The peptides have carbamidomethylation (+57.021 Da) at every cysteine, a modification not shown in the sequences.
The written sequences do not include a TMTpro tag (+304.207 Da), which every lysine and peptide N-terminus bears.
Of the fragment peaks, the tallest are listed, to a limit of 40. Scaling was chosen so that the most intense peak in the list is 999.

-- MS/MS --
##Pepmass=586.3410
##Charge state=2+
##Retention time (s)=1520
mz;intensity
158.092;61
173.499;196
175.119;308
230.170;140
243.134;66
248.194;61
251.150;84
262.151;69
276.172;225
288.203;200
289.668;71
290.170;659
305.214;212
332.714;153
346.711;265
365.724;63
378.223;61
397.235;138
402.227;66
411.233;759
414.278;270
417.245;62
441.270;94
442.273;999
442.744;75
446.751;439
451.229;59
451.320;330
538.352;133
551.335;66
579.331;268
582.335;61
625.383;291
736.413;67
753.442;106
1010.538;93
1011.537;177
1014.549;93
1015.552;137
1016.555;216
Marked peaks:
mz,ion
158.092,y1-NH3
175.119,y1
288.203,y2
305.214,cleaved tag
378.223,b4 2+
414.278,a1
417.245,y3
442.273,b1
442.744,b5 2+
Interpretation: HLAEELR (prob. 45%); HIAEELR (prob. 45%)

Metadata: Organism of origin: Rattus norvegicus. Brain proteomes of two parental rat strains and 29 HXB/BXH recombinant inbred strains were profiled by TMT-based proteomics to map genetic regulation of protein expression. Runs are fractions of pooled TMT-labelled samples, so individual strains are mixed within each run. Experimental condition: material: whole brain. Proteins were subjected to digestion with trypsin. How were the spectra acquired? On Orbitrap Fusion, using HCD.